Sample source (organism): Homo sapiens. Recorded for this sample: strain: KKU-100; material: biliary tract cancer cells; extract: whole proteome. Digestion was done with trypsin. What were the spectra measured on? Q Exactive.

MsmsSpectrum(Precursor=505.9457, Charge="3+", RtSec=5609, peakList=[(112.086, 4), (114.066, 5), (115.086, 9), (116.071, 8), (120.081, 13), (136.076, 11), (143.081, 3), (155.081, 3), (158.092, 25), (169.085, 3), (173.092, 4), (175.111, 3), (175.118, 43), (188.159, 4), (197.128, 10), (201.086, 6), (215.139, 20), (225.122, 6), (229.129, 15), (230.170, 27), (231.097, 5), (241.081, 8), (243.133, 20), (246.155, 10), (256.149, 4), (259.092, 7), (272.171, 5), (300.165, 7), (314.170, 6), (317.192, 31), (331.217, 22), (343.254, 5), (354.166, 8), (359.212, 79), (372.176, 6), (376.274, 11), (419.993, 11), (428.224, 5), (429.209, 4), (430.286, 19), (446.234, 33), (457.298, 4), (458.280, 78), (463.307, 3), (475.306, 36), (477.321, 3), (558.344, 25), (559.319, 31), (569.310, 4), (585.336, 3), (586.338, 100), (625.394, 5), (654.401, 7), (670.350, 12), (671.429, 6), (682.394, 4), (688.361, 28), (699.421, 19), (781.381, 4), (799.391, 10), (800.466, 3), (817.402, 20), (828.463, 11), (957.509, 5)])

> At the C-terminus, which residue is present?
Residue: arginine (R).

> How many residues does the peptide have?
It has 11 residues.

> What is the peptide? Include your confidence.
1. (tmt)-EVQLEELEAAR [very strong]

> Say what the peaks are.
b3 586.34; b1 359.21; b2 458.28; y1 175.12; y4 446.23; y3 317.19; y5 559.32; y6 688.36; intact tag 230.17; y1-NH3 158.09; a3 558.34; a1 331.22; int. LE 243.13; int. LE-CO 215.14; y7 817.40; a2 430.29; b4 699.42; y2-NH3 229.13; y6-H2O 670.35; b5 828.46; y7-H2O 799.39; y2 246.16; int. AA-CO 115.09; int. EE-H2O 241.08; int. LEE-H2O 354.17; y3-NH3 300.17; int. EE 259.09; int. EA 201.09; int. LE-H2O 225.12; int. LEE 372.18; a4 671.43; int. LEA 314.17; y4-H2O 428.22; b6 957.51; int. EE-CO 231.10; y4-NH3 429.21; int. EA-CO 173.09; immonium R-NH3 112.09; b3-NH3 569.31; b4-NH3 682.39; int. AA 143.08; a5 800.47

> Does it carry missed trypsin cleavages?
None present.

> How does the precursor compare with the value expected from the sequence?
The calculated m/z is 505.9454, so the error is +0.6 ppm.

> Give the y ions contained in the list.
y1, y2, y3, y4, y5, y6 and y7.

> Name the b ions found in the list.
b1, b2, b3, b4, b5 and b6.